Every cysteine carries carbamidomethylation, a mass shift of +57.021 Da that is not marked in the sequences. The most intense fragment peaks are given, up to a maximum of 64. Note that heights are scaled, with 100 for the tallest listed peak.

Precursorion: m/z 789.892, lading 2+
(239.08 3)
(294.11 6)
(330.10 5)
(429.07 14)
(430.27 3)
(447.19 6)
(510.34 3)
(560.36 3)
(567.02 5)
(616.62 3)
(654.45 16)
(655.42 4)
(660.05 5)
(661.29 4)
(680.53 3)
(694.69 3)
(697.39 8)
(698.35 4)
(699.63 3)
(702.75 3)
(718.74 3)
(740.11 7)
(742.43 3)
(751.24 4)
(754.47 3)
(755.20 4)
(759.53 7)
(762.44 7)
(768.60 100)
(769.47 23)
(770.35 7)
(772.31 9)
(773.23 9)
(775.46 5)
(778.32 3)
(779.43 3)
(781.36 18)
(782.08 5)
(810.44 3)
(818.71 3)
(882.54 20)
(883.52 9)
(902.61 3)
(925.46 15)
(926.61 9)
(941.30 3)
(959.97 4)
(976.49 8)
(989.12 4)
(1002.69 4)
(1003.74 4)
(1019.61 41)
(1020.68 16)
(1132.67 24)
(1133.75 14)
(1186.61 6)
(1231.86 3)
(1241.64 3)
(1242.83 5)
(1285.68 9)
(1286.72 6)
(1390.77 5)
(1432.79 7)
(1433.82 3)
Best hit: (+43.01)-GCSVLHLDFNVFK (80%)
Ions assigned:
y2	294.11
b3-18	330.10
b4	447.19
y8^2+	510.34
b5	560.36
y9^2+	567.02
y5	654.45
y5 iso1	655.42
y11^2+	660.05
b6	697.39
b6 iso1	698.35
y12^2+	740.11
y6	769.47
y6 iso1	770.35
b7	810.44
y7	882.54
y7 iso1	883.52
b8	925.46
b8 iso1	926.61
y8	1019.61
y8 iso1	1020.68
y9	1132.67
y9 iso1	1133.75
b10	1186.61
y10	1231.86
b11	1285.68
b11 iso1	1286.72
b12	1432.79
b12 iso1	1433.82

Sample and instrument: Derived from Bacillus subtilis subsp. subtilis str. 168. Conditions of this sample: strain: 168 trp+; material: cells; extract: Lys-C digest; method: LTQ Orbitrap Elite, CID. Fragmented by CID. Fragment tolerance: 0.5 m/z.